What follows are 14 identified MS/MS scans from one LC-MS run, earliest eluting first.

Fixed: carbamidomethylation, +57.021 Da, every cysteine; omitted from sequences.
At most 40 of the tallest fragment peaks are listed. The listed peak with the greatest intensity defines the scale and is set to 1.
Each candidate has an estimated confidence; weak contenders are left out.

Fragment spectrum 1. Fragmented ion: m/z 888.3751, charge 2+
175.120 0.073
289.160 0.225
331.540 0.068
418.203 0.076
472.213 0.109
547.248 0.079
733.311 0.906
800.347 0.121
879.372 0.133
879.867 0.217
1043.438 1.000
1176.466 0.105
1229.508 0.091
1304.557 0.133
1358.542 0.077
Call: GREEQAEQDGEEEGGR, 0.99
PTMs: none; Explained intensity: 98%
Ion assignments:
- 175.120: y1
- 289.160: y3
- 418.203: y4
- 472.213: b4
- 547.248: y5
- 733.311: y7
- 800.347: b7
- 879.372: prec-18^2
- 879.867: prec-17^2
- 1043.438: b9
- 1176.466: y11
- 1229.508: b11
- 1304.557: y12
- 1358.542: b12

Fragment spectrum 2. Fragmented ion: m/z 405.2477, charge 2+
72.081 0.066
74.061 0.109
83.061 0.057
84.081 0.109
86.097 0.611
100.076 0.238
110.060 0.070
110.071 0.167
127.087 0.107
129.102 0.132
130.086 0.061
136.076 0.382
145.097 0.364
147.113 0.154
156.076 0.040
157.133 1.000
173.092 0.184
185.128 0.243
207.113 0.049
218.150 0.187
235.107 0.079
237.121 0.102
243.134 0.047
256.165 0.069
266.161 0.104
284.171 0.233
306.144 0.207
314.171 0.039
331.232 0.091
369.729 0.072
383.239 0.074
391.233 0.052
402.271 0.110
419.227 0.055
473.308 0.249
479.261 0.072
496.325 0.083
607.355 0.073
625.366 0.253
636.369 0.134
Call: AIELVHK, 0.99
PTMs: none; Explained intensity: 55%; Source protein: AT02348p (UQCR-C2, Q9VV75)
Ion assignments:
- 72.081: imm(V)
- 84.081: imm(K-17)
- 86.097: imm(L/I)
- 110.071: imm(H)
- 129.102: y1-18
- 130.086: y1-17
- 147.113: y1
- 157.133: a2
- 185.128: b2
- 243.134: internal-IE
- 266.161: y2-18
- 284.171: y2
- 314.171: b3
- 369.729: y6^2
- 383.239: y3
- 479.261: internal-ELVH
- 496.325: y4
- 607.355: y5-18
- 625.366: y5
Further peaks fit a co-eluting peptide: ATYAAIAK (2+, m/z 404.73): b2 173.092, y2 218.150, y3 331.232, y4 402.271, y5 473.308, y6 636.369

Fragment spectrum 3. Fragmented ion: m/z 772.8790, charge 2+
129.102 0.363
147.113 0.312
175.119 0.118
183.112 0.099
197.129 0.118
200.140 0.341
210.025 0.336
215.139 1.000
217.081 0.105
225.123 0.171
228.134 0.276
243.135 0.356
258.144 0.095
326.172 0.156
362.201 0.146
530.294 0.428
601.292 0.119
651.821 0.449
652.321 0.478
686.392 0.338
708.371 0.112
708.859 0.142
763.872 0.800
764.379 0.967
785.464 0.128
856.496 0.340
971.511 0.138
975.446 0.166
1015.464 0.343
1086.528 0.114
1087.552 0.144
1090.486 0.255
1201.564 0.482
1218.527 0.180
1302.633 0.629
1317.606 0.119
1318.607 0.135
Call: ELTDDDAVRPASQK, 0.99
PTMs: none; Explained intensity: 77%; Source protein: GH07340p (Dmel\CG7556, Q9VWL4)
Ion assignments:
- 129.102: y1-18
- 147.113: y1
- 215.139: a2
- 217.081: internal-TD
- 225.123: b2-18
- 243.135: b2
- 258.144: y2-17
- 326.172: b3-18
- 362.201: y3
- 530.294: y5
- 601.292: y11^2
- 651.821: y12^2
- 652.321: y12^2+i
- 686.392: y6
- 708.371: y13^2
- 763.872: prec-18^2
- 764.379: prec-17^2
- 785.464: y7
- 856.496: y8
- 971.511: y9
- 1015.464: b9
- 1201.564: y11
- 1302.633: y12

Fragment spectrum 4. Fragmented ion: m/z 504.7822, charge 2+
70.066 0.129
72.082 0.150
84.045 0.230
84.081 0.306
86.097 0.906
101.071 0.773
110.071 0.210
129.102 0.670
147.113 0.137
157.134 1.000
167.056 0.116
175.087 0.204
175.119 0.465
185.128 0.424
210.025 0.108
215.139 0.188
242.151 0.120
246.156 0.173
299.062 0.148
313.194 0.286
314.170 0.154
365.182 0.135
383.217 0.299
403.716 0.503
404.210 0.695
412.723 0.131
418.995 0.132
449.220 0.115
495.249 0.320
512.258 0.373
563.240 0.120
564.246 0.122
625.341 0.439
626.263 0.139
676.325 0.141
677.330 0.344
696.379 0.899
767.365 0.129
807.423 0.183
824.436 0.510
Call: ALQALEHAR, 0.99
PTMs: none; Explained intensity: 66%; Source protein: Small ribosomal subunit protein eS19A (RpS19a, P39018)
Ion assignments:
- 84.045: imm(E-18)
- 86.097: imm(L/I)
- 101.071: imm(Q)
- 110.071: imm(H)
- 157.134: a2
- 175.119: y1
- 185.128: b2
- 242.151: internal-LQ
- 246.156: y2
- 314.170: internal-ALE
- 383.217: y3
- 403.716: y7-18^2
- 404.210: y7-17^2
- 412.723: y7^2
- 512.258: y4
- 625.341: y5
- 696.379: y6
- 824.436: y7

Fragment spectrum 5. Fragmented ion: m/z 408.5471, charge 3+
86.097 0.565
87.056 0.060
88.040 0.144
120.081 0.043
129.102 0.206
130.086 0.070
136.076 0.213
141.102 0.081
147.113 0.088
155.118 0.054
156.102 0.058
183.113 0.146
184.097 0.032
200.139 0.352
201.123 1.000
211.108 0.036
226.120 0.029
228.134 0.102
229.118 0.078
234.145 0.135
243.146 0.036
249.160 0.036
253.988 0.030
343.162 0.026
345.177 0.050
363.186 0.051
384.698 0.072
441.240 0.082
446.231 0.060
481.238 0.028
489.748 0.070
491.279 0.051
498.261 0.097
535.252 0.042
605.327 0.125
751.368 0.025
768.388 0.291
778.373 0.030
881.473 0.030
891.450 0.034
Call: DLNLYNKESK, 0.99
PTMs: none; Explained intensity: 86%; Source protein: Larval serum protein 1 beta chain (Lsp1beta, P11996)
Ion assignments:
- 86.097: imm(L/I)
- 87.056: imm(N)
- 88.040: a1
- 129.102: y1-18
- 130.086: y1-17
- 136.076: imm(Y)
- 147.113: y1
- 200.139: internal-LN-28
- 201.123: a2
- 211.108: b2-18
- 228.134: internal-LN
- 229.118: b2
- 234.145: y2
- 243.146: internal-NK
- 343.162: b3
- 345.177: y3-18
- 363.186: y3
- 384.698: y6^2
- 441.240: y7^2
- 489.748: y8-17^2
- 491.279: y4
- 498.261: y8^2
- 535.252: internal-YNKE
- 605.327: y5
- 751.368: y6-17
- 768.388: y6
- 881.473: y7

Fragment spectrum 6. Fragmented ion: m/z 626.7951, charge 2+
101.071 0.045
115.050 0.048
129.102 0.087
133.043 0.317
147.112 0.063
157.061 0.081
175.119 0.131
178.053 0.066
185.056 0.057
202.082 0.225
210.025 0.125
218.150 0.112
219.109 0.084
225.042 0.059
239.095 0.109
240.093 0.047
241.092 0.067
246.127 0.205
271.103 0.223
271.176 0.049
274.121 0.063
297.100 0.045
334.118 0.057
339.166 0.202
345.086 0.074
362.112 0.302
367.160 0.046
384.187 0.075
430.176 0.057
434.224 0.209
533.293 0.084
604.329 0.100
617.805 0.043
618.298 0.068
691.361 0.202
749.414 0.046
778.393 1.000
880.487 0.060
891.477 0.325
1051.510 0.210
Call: SNCISSAVSEAK, 0.99
PTMs: only the fixed ones; Explained intensity: 68%
Ion assignments:
- 129.102: y1-18
- 133.043: imm(C(cam))
- 147.112: y1
- 185.056: b2-17
- 202.082: b2
- 218.150: y2
- 246.127: internal-CI-28
- 274.121: internal-CI
- 334.118: a3
- 345.086: b3-17
- 362.112: b3
- 434.224: y4
- 533.293: y5
- 604.329: y6
- 691.361: y7
- 778.393: y8
- 891.477: y9
- 1051.510: y10

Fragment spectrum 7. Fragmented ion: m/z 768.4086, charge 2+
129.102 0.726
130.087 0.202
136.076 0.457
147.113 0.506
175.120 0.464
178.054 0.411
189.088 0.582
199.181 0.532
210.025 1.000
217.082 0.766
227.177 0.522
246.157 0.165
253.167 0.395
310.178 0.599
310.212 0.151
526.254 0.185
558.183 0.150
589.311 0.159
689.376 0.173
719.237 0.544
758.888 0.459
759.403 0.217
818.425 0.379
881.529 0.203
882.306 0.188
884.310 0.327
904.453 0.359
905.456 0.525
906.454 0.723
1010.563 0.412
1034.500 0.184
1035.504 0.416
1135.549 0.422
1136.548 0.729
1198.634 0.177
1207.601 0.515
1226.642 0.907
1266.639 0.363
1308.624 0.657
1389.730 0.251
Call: LRPNSTVIESEYK, 0.90
PTMs: none; Explained intensity: 30%; Source protein: Mitochondrial ribosomal protein L48, isoform A (mRpL48, Q9VQ35)
Ion assignments:
- 129.102: y1-18
- 130.087: y1-17
- 136.076: imm(Y)
- 147.113: y1
- 253.167: b2-17
- 310.178: y2
- 526.254: y4
- 759.403: prec-18^2
- 881.529: b8
- 1010.563: b9
- 1226.642: b11
- 1266.639: y11

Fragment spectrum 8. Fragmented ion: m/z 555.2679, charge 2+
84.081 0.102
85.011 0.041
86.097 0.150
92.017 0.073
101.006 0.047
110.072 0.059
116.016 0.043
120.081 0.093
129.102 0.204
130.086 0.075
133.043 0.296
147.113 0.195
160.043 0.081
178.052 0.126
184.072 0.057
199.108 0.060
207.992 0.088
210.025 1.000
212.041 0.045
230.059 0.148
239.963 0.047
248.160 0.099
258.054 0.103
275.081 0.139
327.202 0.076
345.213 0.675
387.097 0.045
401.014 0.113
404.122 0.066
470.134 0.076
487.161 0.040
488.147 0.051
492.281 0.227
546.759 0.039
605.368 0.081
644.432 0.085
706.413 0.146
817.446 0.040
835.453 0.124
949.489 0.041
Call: CNETLFPTK, 0.99
PTMs: only the fixed ones; Explained intensity: 60%; Source protein: Protein smoothened (smo, P91682)
Ion assignments:
- 84.081: imm(K-17)
- 86.097: imm(L/I)
- 120.081: imm(F)
- 129.102: y1-18
- 130.086: y1-17
- 133.043: a1
- 147.113: y1
- 199.108: internal-PT
- 248.160: y2
- 258.054: b2-17
- 275.081: b2
- 327.202: y3-18
- 345.213: y3
- 387.097: b3-17
- 404.122: b3
- 487.161: b4-18
- 488.147: b4-17
- 492.281: y4
- 546.759: prec-17^2
- 605.368: y5
- 706.413: y6
- 817.446: y7-18
- 835.453: y7
- 949.489: y8

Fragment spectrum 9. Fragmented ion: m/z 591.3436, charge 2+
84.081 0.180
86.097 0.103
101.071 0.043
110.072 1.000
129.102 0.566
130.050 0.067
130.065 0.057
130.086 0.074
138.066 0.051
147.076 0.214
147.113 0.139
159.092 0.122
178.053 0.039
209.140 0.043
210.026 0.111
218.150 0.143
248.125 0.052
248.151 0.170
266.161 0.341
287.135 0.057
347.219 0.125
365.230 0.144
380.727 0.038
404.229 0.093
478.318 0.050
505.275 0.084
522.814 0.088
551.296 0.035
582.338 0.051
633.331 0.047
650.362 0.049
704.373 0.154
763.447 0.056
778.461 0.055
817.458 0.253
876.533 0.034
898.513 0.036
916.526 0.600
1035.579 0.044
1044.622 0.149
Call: HKVIAQTWAK, 0.99
PTMs: none; Explained intensity: 85%; Source protein: Protein smoothened (smo, P91682)
Ion assignments:
- 84.081: imm(K-17)
- 86.097: imm(L/I)
- 101.071: imm(Q)
- 110.072: imm(H)
- 129.102: y1-18
- 130.086: y1-17
- 147.113: y1
- 159.092: imm(W)
- 218.150: y2
- 248.151: b2-18
- 266.161: b2
- 347.219: b3-18
- 365.230: b3
- 380.727: b7-18^2
- 404.229: y3
- 478.318: b4
- 505.275: y4
- 522.814: y9^2
- 582.338: prec-18^2
- 633.331: y5
- 704.373: y6
- 778.461: b7
- 817.458: y7
- 898.513: y8-18
- 916.526: y8
- 1035.579: b9
- 1044.622: y9

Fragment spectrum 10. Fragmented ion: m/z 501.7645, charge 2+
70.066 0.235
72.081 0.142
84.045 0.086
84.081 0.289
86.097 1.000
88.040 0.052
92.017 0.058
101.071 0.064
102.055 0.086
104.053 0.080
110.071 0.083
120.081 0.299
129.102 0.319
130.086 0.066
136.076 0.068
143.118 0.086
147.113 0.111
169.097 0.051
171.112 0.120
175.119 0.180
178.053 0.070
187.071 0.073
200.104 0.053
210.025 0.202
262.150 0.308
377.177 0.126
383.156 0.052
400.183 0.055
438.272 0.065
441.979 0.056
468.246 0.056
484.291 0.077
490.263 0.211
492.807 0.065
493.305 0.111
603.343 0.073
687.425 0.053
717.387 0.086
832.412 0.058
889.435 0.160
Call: LGDNLLDSR, 0.99
PTMs: none; Explained intensity: 47%; Source protein: Laminin subunit beta-1 (LanB1, P11046)
Ion assignments:
- 86.097: imm(L/I)
- 88.040: imm(D)
- 143.118: a2
- 171.112: b2
- 175.119: y1
- 262.150: y2
- 377.177: y3
- 383.156: b4-17
- 400.183: b4
- 490.263: y4
- 603.343: y5
- 717.387: y6
- 832.412: y7
- 889.435: y8

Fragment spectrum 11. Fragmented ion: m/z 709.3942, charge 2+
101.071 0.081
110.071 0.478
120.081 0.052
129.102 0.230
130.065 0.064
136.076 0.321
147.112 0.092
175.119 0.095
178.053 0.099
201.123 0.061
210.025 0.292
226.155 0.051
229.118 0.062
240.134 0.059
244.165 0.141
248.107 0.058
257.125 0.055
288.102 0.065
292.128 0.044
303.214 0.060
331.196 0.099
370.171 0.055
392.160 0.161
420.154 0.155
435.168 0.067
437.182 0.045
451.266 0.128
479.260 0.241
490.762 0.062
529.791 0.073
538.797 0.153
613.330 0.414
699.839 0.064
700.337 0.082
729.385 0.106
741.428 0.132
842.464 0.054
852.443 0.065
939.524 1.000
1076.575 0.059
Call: DLLHPLPAEEKR, 0.99
PTMs: none; Explained intensity: 53%; Source protein: 40S ribosomal protein S27 (RpS27, Q9VBU9)
Ion assignments:
- 110.071: imm(H)
- 175.119: y1
- 201.123: a2
- 229.118: b2
- 303.214: y2
- 451.266: a4
- 479.260: b4
- 529.791: y9-18^2
- 538.797: y9^2
- 613.330: b11-18^2
- 729.385: y6
- 842.464: y7
- 939.524: y8
- 1076.575: y9

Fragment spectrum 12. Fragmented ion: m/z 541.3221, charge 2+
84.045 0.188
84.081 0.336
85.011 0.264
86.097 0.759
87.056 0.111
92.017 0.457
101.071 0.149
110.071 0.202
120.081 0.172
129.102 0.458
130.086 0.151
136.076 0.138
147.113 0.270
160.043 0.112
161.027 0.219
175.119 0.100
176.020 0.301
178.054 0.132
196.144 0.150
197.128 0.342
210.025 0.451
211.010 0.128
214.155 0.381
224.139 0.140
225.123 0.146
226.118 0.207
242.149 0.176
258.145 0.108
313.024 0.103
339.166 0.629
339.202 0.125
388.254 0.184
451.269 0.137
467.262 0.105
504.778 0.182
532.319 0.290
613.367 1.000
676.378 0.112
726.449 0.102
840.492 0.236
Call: QLNLPQIQK, 0.99
PTMs: none; Explained intensity: 65%; Source protein: RH72336p (Vps2, Q9VBI3)
Ion assignments:
- 84.045: imm(Q-17)
- 84.081: imm(K-17)
- 86.097: imm(L/I)
- 87.056: imm(N)
- 101.071: a1
- 129.102: y1-18
- 130.086: y1-17
- 147.113: y1
- 214.155: a2
- 224.139: b2-18
- 225.123: b2-17
- 226.118: internal-PQ
- 242.149: b2
- 258.145: y2-17
- 339.166: b3-17
- 339.202: internal-LPQ
- 388.254: y3
- 451.269: b4-18
- 467.262: internal-PQIQ
- 532.319: prec-18^2
- 613.367: y5
- 676.378: b6-18
- 726.449: y6
- 840.492: y7

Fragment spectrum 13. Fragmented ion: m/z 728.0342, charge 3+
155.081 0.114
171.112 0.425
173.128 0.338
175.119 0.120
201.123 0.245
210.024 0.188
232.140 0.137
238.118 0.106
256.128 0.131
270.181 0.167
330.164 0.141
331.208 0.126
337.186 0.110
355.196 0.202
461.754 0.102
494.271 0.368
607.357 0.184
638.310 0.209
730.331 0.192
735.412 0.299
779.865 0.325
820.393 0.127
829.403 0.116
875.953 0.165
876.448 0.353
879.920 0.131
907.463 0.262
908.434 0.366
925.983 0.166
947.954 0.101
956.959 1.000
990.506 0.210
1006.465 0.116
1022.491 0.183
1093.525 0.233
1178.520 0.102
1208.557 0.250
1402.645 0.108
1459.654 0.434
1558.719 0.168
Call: GIVPGTVVGGHDADGDQIYVGR, 0.99
PTMs: none; Explained intensity: 81%; Source protein: RE03883p (Dmel\CG13321, Q7JZZ3)
Ion assignments:
- 155.081: internal-PG
- 171.112: b2
- 173.128: internal-TV-28
- 175.119: y1
- 201.123: internal-TV
- 232.140: y2
- 238.118: internal-PGT-18
- 256.128: internal-PGT
- 270.181: b3
- 331.208: y3
- 355.196: internal-VPGT
- 494.271: y4
- 607.357: y5
- 638.310: y19^3
- 730.331: y14^2
- 735.412: y6
- 779.865: y15^2
- 820.393: y16-18^2
- 829.403: y16^2
- 879.920: y17^2
- 907.463: y8
- 908.434: y18^2
- 947.954: y19-18^2
- 956.959: y19^2
- 1022.491: y9
- 1093.525: y10
- 1208.557: y11
- 1402.645: y13
- 1459.654: y14
- 1558.719: y15

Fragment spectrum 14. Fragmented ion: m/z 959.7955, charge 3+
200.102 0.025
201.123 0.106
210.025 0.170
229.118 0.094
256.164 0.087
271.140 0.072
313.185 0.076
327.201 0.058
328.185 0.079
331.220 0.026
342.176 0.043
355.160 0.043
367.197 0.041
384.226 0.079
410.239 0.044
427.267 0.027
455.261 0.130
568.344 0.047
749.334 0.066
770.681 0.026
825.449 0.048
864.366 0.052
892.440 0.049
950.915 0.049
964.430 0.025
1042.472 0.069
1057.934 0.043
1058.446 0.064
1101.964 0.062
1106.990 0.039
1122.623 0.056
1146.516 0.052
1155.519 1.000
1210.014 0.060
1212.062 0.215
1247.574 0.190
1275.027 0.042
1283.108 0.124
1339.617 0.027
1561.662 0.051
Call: LAQAALPEGVSLQVQEYTDDCEERR, 0.90
PTMs: only the fixed ones; Explained intensity: 71%; Source protein: Mitochondrial ribosomal protein L48, isoform A (mRpL48, Q9VQ35)
Ion assignments:
- 200.102: internal-AQ
- 201.123: internal-SL
- 256.164: internal-AAL
- 271.140: internal-AQA
- 313.185: b3
- 331.220: y2
- 342.176: internal-AQAA
- 367.197: b4-17
- 384.226: b4
- 427.267: a5
- 455.261: b5
- 568.344: b6
- 749.334: y5
- 864.366: y6
- 964.430: y15^2
- 1042.472: y17^2
- 1106.990: y18^2
- 1146.516: y19-18^2
- 1155.519: y19^2
- 1212.062: y20^2
- 1247.574: y21^2
- 1283.108: y22^2

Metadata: The biological material was derived from Drosophila melanogaster. The sample: material: whole larvae lysate; extract: anti-Myc immunoprecipitation. Protein digestion was performed with trypsin. Spectra were acquired on Q Exactive.